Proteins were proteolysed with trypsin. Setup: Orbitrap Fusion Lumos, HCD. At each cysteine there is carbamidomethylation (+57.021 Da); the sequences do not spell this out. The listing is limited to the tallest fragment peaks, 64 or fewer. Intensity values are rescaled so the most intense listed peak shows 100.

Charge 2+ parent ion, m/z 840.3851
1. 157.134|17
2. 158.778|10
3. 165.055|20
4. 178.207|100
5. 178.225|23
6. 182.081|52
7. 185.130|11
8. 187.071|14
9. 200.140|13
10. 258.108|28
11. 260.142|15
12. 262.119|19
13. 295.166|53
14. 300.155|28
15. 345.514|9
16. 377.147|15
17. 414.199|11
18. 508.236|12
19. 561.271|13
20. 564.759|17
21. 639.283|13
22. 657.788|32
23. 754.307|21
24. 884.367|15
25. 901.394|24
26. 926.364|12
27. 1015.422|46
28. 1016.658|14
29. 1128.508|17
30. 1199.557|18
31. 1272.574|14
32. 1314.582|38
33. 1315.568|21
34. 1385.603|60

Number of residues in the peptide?
It has 14 residues.

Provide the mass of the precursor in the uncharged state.
From (m/z − 1.00728) × 2 we get 1678.756 Da.

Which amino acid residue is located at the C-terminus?
Tyrosine [Y].

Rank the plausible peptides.
MKESYDFNLADALY
Conf.: 0.99

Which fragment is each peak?
157.134 [LA-CO internal], 182.081 [y1], 185.130 [LA internal], 187.071 [AD internal], 258.108 [ADA internal], 260.142 [b2], 262.119 [FN internal], 295.166 [y2], 300.155 [LAD internal], 377.147 [DFN internal], 414.199 [NLAD internal], 564.759 [b9++], 639.283 [b5], 657.788 [b11++], 754.307 [b6], 884.367 [b7-NH3], 1015.422 [b8], 1128.508 [b9], 1199.557 [b10], 1314.582 [b11], 1385.603 [b12]

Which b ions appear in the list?
b2, b5, b6, b8, b9, b10, b11 and b12.